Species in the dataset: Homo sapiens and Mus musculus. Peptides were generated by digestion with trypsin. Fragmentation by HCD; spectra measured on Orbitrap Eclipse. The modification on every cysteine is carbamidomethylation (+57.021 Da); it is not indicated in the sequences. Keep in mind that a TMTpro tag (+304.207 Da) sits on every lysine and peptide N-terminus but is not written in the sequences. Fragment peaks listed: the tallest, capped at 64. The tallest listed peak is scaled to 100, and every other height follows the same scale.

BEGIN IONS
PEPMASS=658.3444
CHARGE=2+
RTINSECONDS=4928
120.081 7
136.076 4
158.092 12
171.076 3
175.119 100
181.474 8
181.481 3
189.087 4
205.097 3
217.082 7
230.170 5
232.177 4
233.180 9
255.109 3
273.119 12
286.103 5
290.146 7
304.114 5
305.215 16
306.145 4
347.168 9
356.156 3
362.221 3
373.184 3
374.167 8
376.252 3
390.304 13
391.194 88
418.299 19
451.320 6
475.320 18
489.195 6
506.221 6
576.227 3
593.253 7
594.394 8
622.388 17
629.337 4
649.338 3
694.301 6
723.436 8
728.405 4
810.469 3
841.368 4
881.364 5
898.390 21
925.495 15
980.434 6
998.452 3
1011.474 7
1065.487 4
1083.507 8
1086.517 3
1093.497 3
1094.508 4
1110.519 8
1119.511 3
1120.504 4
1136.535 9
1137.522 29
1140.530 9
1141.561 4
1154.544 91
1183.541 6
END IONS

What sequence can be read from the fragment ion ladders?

The neutral mass is 1314.674 Da for the 2+ precursor at m/z 658.3444.

y series read C-terminus first; origin at water plus a proton (19.018):
y1 175.119: +156.101 = R
y2 290.146: +115.027 = D
y3 391.194: +101.048 = T
y4 506.221: +115.027 = D
y5 593.253: +87.032 = S
y6 694.301: +101.048 = T
y7 841.368: +147.067 = F
y8 898.390: +57.022 = G
The last y ion falls 417.29 short of MH+, which corresponds to L/I with the terminal +304.21

The b ladder begins at 1.007 (a proton) and is read from the N-terminus:
b1 418.299: +417.292 = L/I with the terminal +304.21
b2 475.320: +57.021 = G
b3 622.388: +147.068 = F
b4 723.436: +101.048 = T
b5 810.469: +87.033 = S
b6 925.495: +115.026 = D
b8 1141.561: +216.066 = a gap consistent with D + T, or E + S
From the end of the b ladder to the whole peptide (MH+, less water): 156.11 = R

LGFTSDTDR, calculated mass 1314.674 Da, is the peptide that was matched. The steps do not tell L from I, so the letters chosen there are not shown by the ladders.

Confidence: 99%
Peak assignments: y1+ (175.119) | y2+ (290.146) | y3+ (391.194) | y4+ (506.221) | y5+ (593.253) | y6+ (694.301) | y7+ (841.368) | y8+ (898.390) | b1+ (418.299) | b2+ (475.320) | b3+ (622.388) | b4+ (723.436) | b5+ (810.469) | b6+ (925.495) | b8+ (1141.561) | y1-NH3+ (158.092) | y2-NH3+ (273.119) | y3-H2O+ (373.184) | y3-NH3+ (374.167) | y4-NH3+ (489.195) | y5-NH3+ (576.227) | y8-NH3+ (881.364) | a1+ (390.304) | a3+ (594.394) | prec-H2O++ (649.338) | int(TS-H2O) (171.076) | int(TS) (189.087) | int(GF) (205.097) | int(DT) (217.082) | int(TSD-H2O) (286.103) | int(TSD) (304.114) | int(GFT) (306.145) | imm F (120.081) | tag ion (305.215)